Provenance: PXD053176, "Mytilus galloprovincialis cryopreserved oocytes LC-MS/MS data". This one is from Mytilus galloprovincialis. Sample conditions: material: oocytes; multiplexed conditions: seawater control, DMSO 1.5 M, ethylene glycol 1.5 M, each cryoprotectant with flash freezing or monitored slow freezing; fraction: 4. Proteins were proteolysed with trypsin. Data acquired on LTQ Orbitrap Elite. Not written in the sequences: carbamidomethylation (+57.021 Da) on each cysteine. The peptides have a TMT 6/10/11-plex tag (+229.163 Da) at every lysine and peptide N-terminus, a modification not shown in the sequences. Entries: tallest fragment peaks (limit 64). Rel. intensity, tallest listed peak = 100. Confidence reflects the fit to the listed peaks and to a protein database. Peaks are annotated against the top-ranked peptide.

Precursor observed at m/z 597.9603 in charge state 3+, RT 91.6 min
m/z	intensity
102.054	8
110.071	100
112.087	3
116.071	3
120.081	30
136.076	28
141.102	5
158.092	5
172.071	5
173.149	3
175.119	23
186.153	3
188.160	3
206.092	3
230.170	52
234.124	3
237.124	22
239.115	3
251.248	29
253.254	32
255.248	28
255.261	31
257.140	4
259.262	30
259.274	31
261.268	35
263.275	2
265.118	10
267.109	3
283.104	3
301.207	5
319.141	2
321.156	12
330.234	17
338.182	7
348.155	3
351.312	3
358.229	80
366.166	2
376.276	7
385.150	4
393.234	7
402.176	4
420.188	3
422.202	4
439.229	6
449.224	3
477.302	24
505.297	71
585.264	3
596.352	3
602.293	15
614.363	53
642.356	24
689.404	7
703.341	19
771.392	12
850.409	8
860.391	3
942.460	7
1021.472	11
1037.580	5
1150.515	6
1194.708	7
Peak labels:
| m/z | ion |
|---|---|
| 110.07 | imm H |
| 358.23 | b1 |
| 505.30 | b2 |
| 614.36 | a3 |
| 230.17 | intact tag |
| 120.08 | imm F |
| 136.08 | imm Y |
| 477.30 | a2 |
| 642.36 | b3 |
| 175.12 | y1 |
| 237.12 | int. TY-CO |
| 703.34 | y5 |
| 330.23 | a1 |
| 602.29 | y4 |
| 771.39 | b4 |
| 321.16 | y2-NH3 |
| 1021.47 | y8 |
| 265.12 | int. TY |
| 102.05 | imm E |
| 850.41 | y6 |
| 338.18 | y2 |
| 942.46 | b6 |
| 1150.52 | y9 |
| 439.23 | y3 |
| 158.09 | y1-NH3 |
| 172.07 | int. GN |
| 422.20 | y3-NH3 |
| 348.16 | int. TYT-H2O |
| 112.09 | imm R-NH3 |
| 420.19 | int. GNFT |
| 267.11 | int. HE |
| 585.26 | y4-NH3 |
| 239.12 | int. HE-CO |
| 319.14 | int. GNF |
| 366.17 | int. TYT |
Shortlist: {"QFHEGNFTYTYR": "firm"}
Formula: C80[13C]4H115N20[15N]O23
Monoisotopic mass: 1790.8579 Da
Precursor mass error: +0.6 ppm
Intensity explained: 69%
Bonds covered: 10 of 11